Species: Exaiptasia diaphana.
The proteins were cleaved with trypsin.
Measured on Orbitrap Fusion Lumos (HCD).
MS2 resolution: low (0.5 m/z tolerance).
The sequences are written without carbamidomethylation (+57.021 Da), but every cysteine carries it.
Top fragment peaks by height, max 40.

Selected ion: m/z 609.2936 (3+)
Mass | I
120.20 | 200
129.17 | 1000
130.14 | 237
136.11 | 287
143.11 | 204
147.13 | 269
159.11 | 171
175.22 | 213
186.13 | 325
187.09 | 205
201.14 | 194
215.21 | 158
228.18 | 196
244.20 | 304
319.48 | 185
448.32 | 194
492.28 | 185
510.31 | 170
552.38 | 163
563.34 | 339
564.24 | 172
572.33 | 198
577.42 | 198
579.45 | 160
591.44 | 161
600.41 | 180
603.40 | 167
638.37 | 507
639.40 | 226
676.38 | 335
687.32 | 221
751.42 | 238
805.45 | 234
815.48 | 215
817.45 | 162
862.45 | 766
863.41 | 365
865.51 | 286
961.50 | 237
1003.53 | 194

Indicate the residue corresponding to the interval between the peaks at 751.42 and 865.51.
The residue matching the gap of 114.09 is asparagine (N), residue mass 114.04.

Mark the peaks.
{"175.22": "y1 +R", "448.32": "y4 +ESG", "563.34": "y5 +D", "676.38": "y6 +I", "805.45": "y7 +E", "862.45": "y8 +G", "961.50": "y9 +V", "510.31": "b5", "638.37": "b6 +Q", "751.42": "b7 +I", "865.51": "b8 +N", "215.21": "y2-NH3", "492.28": "b5-H2O", "1003.53": "b10-H2O", "817.45": "b16-H2O^2", "603.40": "parent-H2O^3", "639.40": "b6 isotope", "863.41": "y8 isotope"}

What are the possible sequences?
DHASVQINVGEIDESGR (confidence 99%)

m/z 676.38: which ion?
The ion y6 gives the peak at m/z 676.38; it corresponds to the last 6 residues (IDESGR), charge 1+.

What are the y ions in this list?
y1, y4, y5, y6, y7, y8 and y9.